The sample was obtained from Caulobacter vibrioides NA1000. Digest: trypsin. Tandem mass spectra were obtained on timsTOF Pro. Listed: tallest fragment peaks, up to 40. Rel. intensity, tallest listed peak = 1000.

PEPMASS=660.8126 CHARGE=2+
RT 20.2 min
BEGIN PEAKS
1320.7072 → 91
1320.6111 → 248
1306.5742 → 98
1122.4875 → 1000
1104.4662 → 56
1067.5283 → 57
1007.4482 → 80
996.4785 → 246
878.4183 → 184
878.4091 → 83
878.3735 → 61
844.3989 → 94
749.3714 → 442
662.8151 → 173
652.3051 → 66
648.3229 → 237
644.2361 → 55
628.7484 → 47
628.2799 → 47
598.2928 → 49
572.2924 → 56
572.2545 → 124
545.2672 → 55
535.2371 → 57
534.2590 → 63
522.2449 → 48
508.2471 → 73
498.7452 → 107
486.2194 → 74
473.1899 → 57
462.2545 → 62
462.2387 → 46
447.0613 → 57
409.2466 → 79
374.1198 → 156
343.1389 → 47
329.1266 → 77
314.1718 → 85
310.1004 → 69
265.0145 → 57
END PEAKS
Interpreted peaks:
314.1718  b3
374.1198  internal DQ(+0.98)E
462.2545  y4
473.1899  internal VDQ(+0.98)E
572.2545  b5
648.3229  y6
652.3051  p-NH3++
749.3714  y7
878.4091  y8
1007.4482  y9
1104.4662  y10-H2O
1122.4875  y10
1320.6111  p
Leading candidate: VVDQ(+0.98)ETGEDLSK, probability 99%
Modified residues: deamidation on Q4
Chemical formula: C54H89N13O25
Calculated mass: 1319.6093 Da
Precursor error: +1.1 ppm
Cleavages seen: 6 of 11
Protein's organism: Caulobacter vibrioides